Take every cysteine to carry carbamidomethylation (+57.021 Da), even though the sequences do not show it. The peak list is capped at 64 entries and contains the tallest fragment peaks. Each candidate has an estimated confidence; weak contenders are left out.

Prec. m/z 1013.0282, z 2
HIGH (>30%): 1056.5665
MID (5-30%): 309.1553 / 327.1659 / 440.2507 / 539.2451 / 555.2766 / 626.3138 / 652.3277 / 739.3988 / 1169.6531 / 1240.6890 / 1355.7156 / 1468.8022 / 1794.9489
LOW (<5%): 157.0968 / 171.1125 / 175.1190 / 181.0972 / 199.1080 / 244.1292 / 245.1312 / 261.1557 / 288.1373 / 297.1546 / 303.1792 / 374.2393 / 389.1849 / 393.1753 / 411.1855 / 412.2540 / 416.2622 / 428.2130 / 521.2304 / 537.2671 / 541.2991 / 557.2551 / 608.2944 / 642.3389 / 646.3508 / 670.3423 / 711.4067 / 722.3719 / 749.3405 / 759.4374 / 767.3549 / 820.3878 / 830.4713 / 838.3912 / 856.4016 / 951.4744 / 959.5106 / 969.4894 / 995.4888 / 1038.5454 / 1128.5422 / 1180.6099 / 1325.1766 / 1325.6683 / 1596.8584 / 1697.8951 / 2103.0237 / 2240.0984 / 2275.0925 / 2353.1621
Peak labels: 171.1125 -> int(TP-CO), 175.1190 -> y1, 181.0972 -> int(TP-H2O), 199.1080 -> int(TP), 303.1792 -> y2, 309.1553 -> int(PTQ-H2O), 327.1659 -> int(PTQ), 411.1855 -> b4-H2O, 416.2622 -> y3, 428.2130 -> int(TPTQ), 440.2507 -> int(PTQI), 539.2451 -> b5-H2O, 555.2766 -> int(PTQID), 557.2551 -> b5, 626.3138 -> int(PTQIDA), 646.3508 -> y5, 652.3277 -> b6-H2O, 670.3423 -> b6, 759.4374 -> y6, 767.3549 -> b7-H2O, 830.4713 -> y7, 838.3912 -> b8-H2O, 856.4016 -> b8, 951.4744 -> b9-H2O, 959.5106 -> y8, 969.4894 -> b9, 1056.5665 -> y9, 1169.6531 -> y10, 1240.6890 -> y11, 1355.7156 -> y12, 1468.8022 -> y13, 1596.8584 -> y14, 1697.8951 -> y15, 1794.9489 -> y16
Sequences that fit:
- ETPTQIDAIPEAITELQR (confidence 99%)
PTMs: none
Chemical formula: C87H145N23O32
Monoisotopic mass: 2024.0426 Da
Precursor error: -0.4 ppm
Matched intensity: 81%
Bond coverage: 15 of 17
Protein match: Vitellogenin (NEMVEDRAFT_v1g205229, A7S177)
Species: Nematostella vectensis
Precursor neutral mass: 2024.042 Da
Stretches of unproven order: E1-T2, T14-E15

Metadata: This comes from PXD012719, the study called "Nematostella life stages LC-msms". Derived from Nematostella vectensis. Peptides were produced with trypsin as the protease. Spectrometer: Q Exactive. Fragment peaks have been charge-reduced to 1+ wherever their charge could be determined.